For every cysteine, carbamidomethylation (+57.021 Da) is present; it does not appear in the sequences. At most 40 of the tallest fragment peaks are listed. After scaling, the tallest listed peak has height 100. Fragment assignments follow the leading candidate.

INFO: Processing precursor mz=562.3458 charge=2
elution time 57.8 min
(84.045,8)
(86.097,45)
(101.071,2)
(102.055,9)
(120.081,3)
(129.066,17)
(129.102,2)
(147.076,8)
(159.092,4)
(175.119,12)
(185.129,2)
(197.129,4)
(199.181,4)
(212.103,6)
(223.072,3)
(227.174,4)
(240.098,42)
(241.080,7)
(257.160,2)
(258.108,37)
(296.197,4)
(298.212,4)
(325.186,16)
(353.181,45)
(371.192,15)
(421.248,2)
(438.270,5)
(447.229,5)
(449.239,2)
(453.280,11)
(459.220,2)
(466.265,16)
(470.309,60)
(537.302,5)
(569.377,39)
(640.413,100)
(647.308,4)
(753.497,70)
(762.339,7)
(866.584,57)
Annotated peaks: 175.119 = y1 +R; 470.309 = y4 +PVV; 569.377 = y5 +V; 640.413 = y6 +A; 753.497 = y7 +L; 866.584 = y8 +L; 258.108 = b2 +EQ; 371.192 = b3 +L; 257.160 = y2-NH3; 453.280 = y4-NH3; 240.098 = b2-H2O; 241.080 = b2-NH3; 353.181 = b3-H2O; 466.265 = b4-H2O; 537.302 = b5-H2O; 102.055 = a1; 185.129 = int. LA; 197.129 = int. VP; 199.181 = int. LL-CO; 227.174 = int. LL; 296.197 = int. VPV; 298.212 = int. LLA; 84.045 = imm. E-H2O; 86.097 = imm. L/I; 101.071 = imm. Q
Peptide matches:
1. EQLLAVPVVR - very strong
Mods: none; Matched intensity: 88%; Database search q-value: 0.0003; Protein: Proline--tRNA ligase (SMACR_01158, A0A8S8ZFQ8)

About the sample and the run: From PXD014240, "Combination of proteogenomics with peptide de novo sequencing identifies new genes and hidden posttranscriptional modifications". The sample analysed here came from Sordaria macrospora. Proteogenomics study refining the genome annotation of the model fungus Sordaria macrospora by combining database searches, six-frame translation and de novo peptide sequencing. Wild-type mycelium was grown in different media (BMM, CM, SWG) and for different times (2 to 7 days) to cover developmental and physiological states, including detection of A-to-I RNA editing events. The sample: strain: R19027 (wild type); genotype: wild type; genome: PRJNA391581; material: mycelium; time: 7 days; medium: BMM liquid medium; method: trypsin digestion, pH 8. Proteolysis was carried out with trypsin.